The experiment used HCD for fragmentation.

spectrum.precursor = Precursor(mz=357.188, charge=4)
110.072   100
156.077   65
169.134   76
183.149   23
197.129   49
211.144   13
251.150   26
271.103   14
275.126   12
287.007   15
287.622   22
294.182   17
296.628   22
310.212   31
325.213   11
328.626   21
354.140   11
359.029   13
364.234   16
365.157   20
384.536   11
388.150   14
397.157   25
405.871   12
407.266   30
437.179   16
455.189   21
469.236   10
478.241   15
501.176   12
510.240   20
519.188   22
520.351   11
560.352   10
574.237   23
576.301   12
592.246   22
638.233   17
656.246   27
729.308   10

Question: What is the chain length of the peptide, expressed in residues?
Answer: Residue count: 12.

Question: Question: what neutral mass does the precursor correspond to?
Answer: That works out to 1424.723 Da: (m/z − 1.00728) × 4.

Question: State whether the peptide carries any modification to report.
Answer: Reportable modification: yes; oxidation on M10.

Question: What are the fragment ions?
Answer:
110.072  imm(H)
156.077  y1
169.134  int(PV-28)
183.149  a2
197.129  int(PV)
211.144  b2
251.150  int(LH)
271.103  y2
275.126  int(HH)
294.182  int(PPV)
296.628  y5-64^2
310.212  int(PVL)
328.626  y5^2
354.140  y3-64
364.234  int(LLH)
365.157  y6-64^2
388.150  y6-18^2
397.157  y6^2
405.871  y10^3
407.266  b4
455.189  y4-64
478.241  y8-64^2
501.176  y4-18
510.240  y8^2
519.188  y4
520.351  b5
560.352  int(PVLLH)
592.246  y5-64
638.233  y5-18
656.246  y5
729.308  y6-64

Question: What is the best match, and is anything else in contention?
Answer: LPPVLLHHTM[Oxidation]DH 99%

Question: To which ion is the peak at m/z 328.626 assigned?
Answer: m/z 328.626 = y5^2; the last 5 residues (HTMDH), charge 2+.